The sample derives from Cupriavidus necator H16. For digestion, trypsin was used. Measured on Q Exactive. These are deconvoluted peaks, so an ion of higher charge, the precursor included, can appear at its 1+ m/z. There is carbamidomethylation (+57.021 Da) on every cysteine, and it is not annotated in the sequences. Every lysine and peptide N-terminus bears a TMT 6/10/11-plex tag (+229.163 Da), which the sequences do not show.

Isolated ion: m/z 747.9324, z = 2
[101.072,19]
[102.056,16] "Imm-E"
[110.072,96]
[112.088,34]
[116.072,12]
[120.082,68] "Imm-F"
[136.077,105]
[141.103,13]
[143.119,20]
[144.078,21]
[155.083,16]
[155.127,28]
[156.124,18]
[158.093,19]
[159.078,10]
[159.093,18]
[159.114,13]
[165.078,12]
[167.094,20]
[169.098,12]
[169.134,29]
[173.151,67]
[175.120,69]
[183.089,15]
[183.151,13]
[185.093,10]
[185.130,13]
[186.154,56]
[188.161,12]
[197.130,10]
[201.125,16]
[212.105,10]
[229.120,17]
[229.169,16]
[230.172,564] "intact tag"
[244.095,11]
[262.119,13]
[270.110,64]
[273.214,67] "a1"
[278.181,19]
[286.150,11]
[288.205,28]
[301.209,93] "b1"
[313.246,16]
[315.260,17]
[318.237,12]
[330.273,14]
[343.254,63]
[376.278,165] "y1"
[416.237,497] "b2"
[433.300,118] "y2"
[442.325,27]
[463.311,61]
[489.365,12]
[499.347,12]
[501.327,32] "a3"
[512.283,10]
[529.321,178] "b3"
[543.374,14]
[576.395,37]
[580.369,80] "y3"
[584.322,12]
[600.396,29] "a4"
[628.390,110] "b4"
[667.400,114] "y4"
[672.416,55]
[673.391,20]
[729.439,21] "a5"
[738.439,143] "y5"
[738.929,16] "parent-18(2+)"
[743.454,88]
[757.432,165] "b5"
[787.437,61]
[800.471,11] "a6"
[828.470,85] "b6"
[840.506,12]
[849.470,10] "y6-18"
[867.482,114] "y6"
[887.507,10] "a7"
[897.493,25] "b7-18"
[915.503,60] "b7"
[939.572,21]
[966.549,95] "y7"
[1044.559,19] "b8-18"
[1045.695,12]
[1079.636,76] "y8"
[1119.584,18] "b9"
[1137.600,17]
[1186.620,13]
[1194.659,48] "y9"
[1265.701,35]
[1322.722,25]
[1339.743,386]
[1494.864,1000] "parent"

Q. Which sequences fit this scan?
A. ADIVEASFGK
Confidence: 99%

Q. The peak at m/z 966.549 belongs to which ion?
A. The signal at m/z 966.549 corresponds to y7, namely the last 7 residues (VEASFGK), charge 1+.

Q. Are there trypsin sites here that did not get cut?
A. No.

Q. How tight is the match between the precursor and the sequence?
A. Since the calculated m/z is 747.9320, the error works out to +0.5 ppm.

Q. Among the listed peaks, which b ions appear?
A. b1, b2, b3, b4, b5, b6, b7 and b9.